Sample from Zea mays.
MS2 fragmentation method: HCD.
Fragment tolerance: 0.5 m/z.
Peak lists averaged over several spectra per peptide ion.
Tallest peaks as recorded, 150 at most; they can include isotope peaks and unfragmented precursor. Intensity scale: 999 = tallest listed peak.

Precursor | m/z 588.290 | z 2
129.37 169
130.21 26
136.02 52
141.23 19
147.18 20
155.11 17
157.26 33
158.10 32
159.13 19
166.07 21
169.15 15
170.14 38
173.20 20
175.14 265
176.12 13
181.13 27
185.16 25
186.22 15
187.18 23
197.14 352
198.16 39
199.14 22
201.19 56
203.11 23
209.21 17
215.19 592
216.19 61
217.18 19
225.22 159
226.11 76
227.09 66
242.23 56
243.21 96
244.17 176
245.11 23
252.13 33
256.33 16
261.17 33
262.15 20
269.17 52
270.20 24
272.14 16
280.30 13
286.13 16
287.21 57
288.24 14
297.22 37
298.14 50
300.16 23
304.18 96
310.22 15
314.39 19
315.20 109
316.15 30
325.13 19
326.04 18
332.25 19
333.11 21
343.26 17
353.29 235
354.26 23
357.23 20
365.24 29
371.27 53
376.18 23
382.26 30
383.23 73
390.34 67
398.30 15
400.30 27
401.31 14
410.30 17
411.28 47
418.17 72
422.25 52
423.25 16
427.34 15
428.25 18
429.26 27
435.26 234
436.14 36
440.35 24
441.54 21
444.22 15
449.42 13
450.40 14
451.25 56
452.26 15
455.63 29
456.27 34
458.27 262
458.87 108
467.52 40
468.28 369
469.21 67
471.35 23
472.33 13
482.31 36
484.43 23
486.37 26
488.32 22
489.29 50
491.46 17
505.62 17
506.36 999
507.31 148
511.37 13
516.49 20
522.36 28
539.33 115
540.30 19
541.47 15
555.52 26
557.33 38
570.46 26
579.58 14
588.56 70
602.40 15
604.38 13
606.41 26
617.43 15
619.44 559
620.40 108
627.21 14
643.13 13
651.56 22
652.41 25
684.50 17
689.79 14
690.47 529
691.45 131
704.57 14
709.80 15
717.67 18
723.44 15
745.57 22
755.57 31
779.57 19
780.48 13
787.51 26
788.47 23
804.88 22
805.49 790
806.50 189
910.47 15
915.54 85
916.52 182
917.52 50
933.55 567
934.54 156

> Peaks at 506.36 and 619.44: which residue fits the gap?
The residue matching the gap of 113.08 is leucine or isoleucine (L/I), residue mass 113.08.

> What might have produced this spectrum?
EIQDAIAMER
Estimated probability: 99%
Runners-up: n/a

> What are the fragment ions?
175.14 y1, 215.19 a2, 225.22 b2-H2O, 243.21 b2, 287.21 y2-NH3, 304.18 y2, 353.29 b3-H2O, 371.27 b3, 435.26 y3, 436.14 y3 M+1, 458.27 a4, 468.28 b4-H2O, 486.37 b4, 488.32 y4-H2O, 489.29 y4-NH3, 506.36 y4, 507.31 y4 M+1, 539.33 b5-H2O, 557.33 b5, 619.44 y5, 620.40 y5 M+1, 652.41 b6-H2O, 690.47 y6, 691.45 y6 M+1, 787.51 y7-H2O, 805.49 y7, 806.50 y7 M+1, 915.54 y8-H2O, 916.52 y8-NH3, 917.52 y8-NH3 M+1, 933.55 y8, 934.54 y8 M+1

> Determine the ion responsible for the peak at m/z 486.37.
m/z 486.37 is assigned as b4, that is, the first 4 residues (EIQD), charge 1+.

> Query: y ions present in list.
y1, y2, y3, y4, y5, y6, y7 and y8.

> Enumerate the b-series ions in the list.
b2, b3, b4 and b5.